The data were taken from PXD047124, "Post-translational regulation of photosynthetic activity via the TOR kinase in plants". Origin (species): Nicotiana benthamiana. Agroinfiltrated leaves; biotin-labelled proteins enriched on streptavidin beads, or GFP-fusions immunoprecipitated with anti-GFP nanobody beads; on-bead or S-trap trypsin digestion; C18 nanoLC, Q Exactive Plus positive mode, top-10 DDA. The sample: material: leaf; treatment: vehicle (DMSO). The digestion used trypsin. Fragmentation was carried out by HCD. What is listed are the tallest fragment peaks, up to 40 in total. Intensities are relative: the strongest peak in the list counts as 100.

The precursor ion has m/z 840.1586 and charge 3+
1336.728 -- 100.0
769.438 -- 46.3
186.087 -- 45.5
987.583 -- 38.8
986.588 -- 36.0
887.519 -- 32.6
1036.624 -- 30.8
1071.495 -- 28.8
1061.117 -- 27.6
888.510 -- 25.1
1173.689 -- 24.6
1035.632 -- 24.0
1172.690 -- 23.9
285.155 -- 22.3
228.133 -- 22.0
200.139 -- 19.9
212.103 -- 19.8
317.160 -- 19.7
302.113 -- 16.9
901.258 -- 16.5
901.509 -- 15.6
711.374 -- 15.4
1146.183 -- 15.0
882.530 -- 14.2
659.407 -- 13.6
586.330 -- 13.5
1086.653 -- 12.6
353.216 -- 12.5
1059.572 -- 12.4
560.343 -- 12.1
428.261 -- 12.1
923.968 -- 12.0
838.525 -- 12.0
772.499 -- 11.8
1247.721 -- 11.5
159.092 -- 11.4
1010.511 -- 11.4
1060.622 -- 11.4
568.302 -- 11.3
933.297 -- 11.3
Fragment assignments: 560.343 (y5); 659.407 (y6); 772.499 (y7); 887.519 (y8); 986.588 (y9); 1172.690 (y11); 1061.117 (y20 2+); 1146.183 (y22 2+); 228.133 (b2); 285.155 (b3); 1035.632 (b10); 1247.721 (b12); 200.139 (a2); 987.583 (y9 iso1); 1173.689 (y11 iso1)
Sequence: LNGIALRVPTPN[Deamidated]VSVVDLVVQVSK
P(correct): 75%
Precursor neutral mass: 2517.454 Da